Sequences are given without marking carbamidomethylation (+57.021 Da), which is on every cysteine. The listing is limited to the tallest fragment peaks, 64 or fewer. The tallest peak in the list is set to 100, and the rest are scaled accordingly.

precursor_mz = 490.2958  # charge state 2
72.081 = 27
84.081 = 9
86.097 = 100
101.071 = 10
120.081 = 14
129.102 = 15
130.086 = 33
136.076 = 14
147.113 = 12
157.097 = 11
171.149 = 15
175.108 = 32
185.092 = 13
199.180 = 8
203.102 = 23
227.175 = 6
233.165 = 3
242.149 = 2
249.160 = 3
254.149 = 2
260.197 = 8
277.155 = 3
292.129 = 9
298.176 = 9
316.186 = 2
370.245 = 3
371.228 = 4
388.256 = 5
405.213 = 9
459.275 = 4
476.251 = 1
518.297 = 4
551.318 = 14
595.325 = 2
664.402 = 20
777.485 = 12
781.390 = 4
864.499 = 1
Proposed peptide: TTILYQIK
Confidence: confident
Other possibilities: none close
PTMs: none
Elemental formula: C46H78N10O13
Calculated mass: 978.5750 Da
Precursor mass error: +2.1 ppm
Matched intensity: 82%
Cleavages seen: 6 of 7
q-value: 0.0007
Neutral mass: 978.577 Da
Residues the ladder does not order: none
Annotation: 86.097 is Imm-L/I | 130.086 is y(1)-NH3 | 175.108 is a(2) | 203.102 is b(2) | 664.402 is y(5) | 129.102 is y(1)-H2O | 551.318 is y(4) | 136.076 is Imm-Y | 185.092 is b(2)-H2O | 147.113 is y(1) | 777.485 is y(6) | 101.071 is Imm-Q | 292.129 is int(YQ) | 405.213 is int(LYQ) | 298.176 is b(3)-H2O | 84.081 is Imm-K-NH3 | 260.197 is y(2) | 199.180 is int(IL-CO) | 227.175 is int(IL) | 388.256 is y(3) | 518.297 is int(ILYQ) | 371.228 is y(3)-NH3 | 370.245 is y(3)-H2O | 277.155 is int(LY) | 249.160 is int(LY-CO) | 316.186 is b(3) | 242.149 is int(QI)

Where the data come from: The digesting enzyme was trypsin. Which instrument? Q Exactive HF.